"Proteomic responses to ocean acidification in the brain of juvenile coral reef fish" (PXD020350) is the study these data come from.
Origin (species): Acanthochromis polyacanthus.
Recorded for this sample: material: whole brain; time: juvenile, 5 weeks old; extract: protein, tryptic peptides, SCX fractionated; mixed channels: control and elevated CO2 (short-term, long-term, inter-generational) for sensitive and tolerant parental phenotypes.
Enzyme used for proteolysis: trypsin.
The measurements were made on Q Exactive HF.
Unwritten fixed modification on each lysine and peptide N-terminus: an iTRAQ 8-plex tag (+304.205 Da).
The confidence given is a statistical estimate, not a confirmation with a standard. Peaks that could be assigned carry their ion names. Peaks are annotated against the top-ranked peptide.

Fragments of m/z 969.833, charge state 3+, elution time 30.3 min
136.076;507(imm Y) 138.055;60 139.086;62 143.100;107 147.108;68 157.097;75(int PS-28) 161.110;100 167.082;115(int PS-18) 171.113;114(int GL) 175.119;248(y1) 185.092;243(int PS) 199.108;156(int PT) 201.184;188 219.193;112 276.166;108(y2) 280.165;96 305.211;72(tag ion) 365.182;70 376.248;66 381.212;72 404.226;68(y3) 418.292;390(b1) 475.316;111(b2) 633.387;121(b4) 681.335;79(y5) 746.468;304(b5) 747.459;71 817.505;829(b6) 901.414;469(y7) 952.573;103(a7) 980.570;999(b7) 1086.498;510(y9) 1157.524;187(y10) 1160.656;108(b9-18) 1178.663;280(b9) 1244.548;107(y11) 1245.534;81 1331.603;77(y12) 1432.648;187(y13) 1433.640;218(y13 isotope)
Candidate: IGTGLAYPTPSITSSAGQGYNYQTR
P(correct): 0.99
Modified residues: only the fixed ones; Theoretical neutral mass: 2906.4717 Da; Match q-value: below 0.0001; Measured neutral mass: 2906.477 Da; Residues the ladder does not order: T3-G4, P8-T9, P10-I12, G17-Q18, G19-Y20, N21-Y22